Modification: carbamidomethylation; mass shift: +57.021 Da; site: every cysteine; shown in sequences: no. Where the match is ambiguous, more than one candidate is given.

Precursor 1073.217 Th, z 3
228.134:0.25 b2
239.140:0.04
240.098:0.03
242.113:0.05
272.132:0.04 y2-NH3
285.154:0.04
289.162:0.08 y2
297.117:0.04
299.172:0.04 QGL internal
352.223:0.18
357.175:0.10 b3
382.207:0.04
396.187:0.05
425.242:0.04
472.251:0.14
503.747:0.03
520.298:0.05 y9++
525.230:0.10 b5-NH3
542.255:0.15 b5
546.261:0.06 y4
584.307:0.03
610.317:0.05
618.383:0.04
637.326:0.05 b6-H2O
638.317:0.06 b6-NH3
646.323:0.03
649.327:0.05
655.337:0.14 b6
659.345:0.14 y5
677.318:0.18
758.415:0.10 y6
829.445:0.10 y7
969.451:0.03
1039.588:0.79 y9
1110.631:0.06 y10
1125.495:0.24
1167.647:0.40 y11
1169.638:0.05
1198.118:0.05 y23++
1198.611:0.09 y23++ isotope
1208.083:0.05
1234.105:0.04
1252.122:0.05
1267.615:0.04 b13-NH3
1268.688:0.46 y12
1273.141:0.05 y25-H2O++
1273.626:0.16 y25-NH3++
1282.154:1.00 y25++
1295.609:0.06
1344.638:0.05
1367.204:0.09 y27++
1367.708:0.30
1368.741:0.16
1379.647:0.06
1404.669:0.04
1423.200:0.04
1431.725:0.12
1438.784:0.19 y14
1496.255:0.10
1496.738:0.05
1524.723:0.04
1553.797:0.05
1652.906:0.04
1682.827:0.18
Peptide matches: {"NLEQGLPAGSGLFCVVDAVTGAPLAVLQENR with a sodium ion in place of a proton (+21.982 Da); the site is not settled": "fairly high"}
Source protein: Ornithine cyclodeaminase (PTTT1_LOCUS48547, A0A8J9X9H9) | Residues: 106-136 | Measured neutral mass: 3216.629 Da

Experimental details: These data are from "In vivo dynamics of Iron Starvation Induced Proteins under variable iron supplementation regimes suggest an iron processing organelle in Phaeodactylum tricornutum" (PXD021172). Biological source: Phaeodactylum tricornutum. Sample details: material: cells. The proteins had been digested by trypsin. What were the spectra measured on? Q Exactive Plus.